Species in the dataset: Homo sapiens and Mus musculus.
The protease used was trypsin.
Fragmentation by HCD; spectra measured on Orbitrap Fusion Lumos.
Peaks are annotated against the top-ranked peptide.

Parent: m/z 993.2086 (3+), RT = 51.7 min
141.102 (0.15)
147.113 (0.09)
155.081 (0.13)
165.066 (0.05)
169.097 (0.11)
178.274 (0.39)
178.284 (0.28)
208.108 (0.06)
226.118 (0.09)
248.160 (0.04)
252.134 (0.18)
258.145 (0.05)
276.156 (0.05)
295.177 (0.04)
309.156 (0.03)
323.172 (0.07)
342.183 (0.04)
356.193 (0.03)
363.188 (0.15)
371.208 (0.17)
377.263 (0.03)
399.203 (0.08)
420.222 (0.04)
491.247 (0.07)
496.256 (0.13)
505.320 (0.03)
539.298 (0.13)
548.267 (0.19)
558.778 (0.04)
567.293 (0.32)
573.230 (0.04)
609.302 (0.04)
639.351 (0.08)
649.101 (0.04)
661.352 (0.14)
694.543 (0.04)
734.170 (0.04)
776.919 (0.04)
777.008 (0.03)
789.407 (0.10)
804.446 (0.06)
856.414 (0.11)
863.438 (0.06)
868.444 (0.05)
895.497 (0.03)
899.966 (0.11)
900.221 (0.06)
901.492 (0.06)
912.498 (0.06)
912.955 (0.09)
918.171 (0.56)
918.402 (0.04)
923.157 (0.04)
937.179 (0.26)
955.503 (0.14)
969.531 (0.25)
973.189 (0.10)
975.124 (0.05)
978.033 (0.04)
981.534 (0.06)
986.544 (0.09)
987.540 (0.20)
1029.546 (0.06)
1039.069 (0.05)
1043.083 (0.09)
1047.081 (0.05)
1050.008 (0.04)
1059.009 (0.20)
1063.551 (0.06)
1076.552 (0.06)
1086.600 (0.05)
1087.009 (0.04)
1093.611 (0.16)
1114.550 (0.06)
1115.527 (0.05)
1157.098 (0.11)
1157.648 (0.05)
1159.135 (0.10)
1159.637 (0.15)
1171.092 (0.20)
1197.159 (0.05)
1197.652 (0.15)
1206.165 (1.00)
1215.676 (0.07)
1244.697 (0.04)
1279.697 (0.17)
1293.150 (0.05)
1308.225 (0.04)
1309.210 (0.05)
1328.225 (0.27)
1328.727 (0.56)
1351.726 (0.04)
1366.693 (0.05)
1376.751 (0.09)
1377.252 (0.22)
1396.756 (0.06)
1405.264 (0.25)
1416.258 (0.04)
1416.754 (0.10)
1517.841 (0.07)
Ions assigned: 141.102 is a2; 147.113 is y1; 155.081 is internal-PG; 169.097 is b2; 208.108 is b3-H2O; 226.118 is b3; 252.134 is internal-PGP; 258.145 is y2-H2O; 276.156 is y2; 295.177 is a4; 323.172 is b4; 342.183 is internal-PPF; 356.193 is internal-GIAN; 363.188 is y3; 399.203 is internal-GPPF; 420.222 is b5; 491.247 is y4; 496.256 is internal-PGPPF; 539.298 is a6; 548.267 is y5; 567.293 is b6; 661.352 is y6; 789.407 is y7; 901.492 is y17 2+; 918.171 is y26 3+; 937.179 is y27 3+; 969.531 is y28 3+; 978.033 is y19-NH3 2+; 986.544 is y19 2+; 987.540 is precursor-NH3 3+; 1043.083 is y20 2+; 1063.551 is b11; 1076.552 is y10; 1086.600 is b22-NH3 2+; 1093.611 is y21 2+; 1157.648 is y22 2+; 1159.135 is b23 2+; 1159.637 is b23 2+ 13C; 1197.159 is y23-H2O 2+; 1197.652 is y23-NH3 2+; 1206.165 is y23 2+; 1215.676 is b24 2+; 1279.697 is y24 2+; 1308.225 is b26 2+; 1328.225 is y25 2+; 1328.727 is y12-NH3; 1351.726 is b27 2+; 1376.751 is y26 2+; 1377.252 is y26 2+ 13C; 1396.756 is y27-NH3 2+; 1405.264 is y27 2+; 1416.258 is b28 2+; 1416.754 is b28 2+ 13C; 1517.841 is y14
ID: APGPPFPQTLGIANVATRLSSIQLGQSEK
Reliability: secure
Precursor mass error: +0.2 ppm
Explained intensity: 69%
Cleavages seen: 21 of 28
Protein match: Tubulin monoglutamylase TTLL4 (TTLL4, Q14679)
Species: Homo sapiens
Measured neutral mass: 2976.604 Da